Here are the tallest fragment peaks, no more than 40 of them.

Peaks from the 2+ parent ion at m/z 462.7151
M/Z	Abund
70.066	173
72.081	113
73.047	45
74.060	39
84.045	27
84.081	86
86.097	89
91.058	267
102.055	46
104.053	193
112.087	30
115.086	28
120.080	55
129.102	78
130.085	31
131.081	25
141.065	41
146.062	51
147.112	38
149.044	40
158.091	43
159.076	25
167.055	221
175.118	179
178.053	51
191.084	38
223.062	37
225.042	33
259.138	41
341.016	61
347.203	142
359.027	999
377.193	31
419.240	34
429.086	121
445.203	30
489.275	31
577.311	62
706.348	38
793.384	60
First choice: MSETVMAR
Confidence: 0.99
PTMs: none
Elemental formula: C36H65N11O13S2
Precursor error: -5.2 ppm
Precursor neutral mass: 923.416 Da
Marked peaks: M immonium (104.053); y1 (175.118); V immonium (72.081); y5 (577.311); y7 (793.384); E immonium (102.055); y1-NH3 (158.091); T immonium (74.060); a2 (191.084); y6 (706.348); y3 (377.193); R-NH3 immonium (112.087); E-H2O immonium (84.045)

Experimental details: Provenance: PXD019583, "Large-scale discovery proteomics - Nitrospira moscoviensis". The analysed material came from Nitrospira moscoviensis. The sample: run type: fraction series; strain: M-1; genome: NZ_CP011801.1; material: cells; medium: NOB mineral salts medium with nitrite; setting: membrane bioreactor, steady state; extract: soluble protein fraction, high pH reversed-phase fractionated; fraction: high pH fraction 2. The digestion used trypsin. Acquisition instrument: Q Exactive.